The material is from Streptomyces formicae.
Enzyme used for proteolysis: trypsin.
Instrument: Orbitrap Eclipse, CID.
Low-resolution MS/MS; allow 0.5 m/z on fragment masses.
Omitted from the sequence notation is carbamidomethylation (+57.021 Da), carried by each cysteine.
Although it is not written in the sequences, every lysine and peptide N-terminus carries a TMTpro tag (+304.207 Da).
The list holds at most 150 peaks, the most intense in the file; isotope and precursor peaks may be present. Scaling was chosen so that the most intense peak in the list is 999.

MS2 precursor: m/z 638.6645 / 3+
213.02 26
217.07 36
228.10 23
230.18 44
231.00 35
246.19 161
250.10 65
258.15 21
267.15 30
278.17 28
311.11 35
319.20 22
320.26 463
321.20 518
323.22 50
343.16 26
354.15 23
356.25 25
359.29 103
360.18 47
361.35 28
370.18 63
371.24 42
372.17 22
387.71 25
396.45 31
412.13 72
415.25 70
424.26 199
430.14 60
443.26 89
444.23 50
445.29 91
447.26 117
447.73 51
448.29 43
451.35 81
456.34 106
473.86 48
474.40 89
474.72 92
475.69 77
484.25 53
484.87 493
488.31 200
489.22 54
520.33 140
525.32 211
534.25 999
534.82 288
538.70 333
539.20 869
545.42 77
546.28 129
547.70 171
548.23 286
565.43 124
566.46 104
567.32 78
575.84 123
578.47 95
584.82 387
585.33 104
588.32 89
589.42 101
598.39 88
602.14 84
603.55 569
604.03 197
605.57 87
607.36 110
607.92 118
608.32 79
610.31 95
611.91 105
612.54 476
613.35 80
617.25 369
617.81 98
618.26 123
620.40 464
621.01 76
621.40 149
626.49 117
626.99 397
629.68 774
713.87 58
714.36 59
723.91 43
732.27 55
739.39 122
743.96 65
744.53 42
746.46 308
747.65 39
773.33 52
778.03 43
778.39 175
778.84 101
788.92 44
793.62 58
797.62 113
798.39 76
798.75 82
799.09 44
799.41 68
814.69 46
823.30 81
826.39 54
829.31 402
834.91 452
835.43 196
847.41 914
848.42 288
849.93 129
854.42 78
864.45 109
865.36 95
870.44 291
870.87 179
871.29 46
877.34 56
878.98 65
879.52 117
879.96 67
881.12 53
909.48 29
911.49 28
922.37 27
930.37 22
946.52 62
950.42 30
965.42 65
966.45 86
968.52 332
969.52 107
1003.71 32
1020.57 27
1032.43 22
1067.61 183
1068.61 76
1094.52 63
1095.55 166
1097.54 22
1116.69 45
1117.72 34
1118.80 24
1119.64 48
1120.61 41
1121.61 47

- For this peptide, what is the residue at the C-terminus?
  R (arginine).

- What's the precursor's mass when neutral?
  It comes to 1912.972 Da, via (m/z − 1.00728) × 3.

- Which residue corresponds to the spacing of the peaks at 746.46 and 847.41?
  It works out to 100.95, which fits threonine (T) (residue mass 101.05).

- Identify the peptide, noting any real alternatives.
  YGLTDGGVTEEELAR
Conf.: very strong, 99%

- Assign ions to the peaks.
  534.25 (b8^2+); 847.41 (y7); 484.87 (b7^2+); 620.40 (b3-H2O); 834.91 (b13^2+); 584.82 (b9^2+); 617.25 (y5); 968.52 (b7); 746.46 (y6); 870.44 (b14^2+); 848.42 (y7 13C); 525.32 (b2); 488.31 (y4); 424.26 (y7^2+); 1067.61 (b8); 778.39 (b12^2+); 246.19 (y2); 575.84 (b9-H2O^2+); 739.39 (b4); 969.52 (b7 13C); 359.29 (y3); 610.31 (a3); 588.32 (y11^2+); 854.42 (b5); 1068.61 (b8 13C); 946.52 (y8); 489.22 (y4 13C); 723.91 (y14^2+); 747.65 (y6 13C); 911.49 (b6)

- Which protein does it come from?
  Lipoate-protein ligase A (KY5_6762c, A0A291QJ03), residues 321 to 335.

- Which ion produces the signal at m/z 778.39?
  The signal at m/z 778.39 is annotated b12^2+: the first 12 residues (YGLTDGGVTEEE), charge 2+.

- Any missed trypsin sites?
  No site was missed.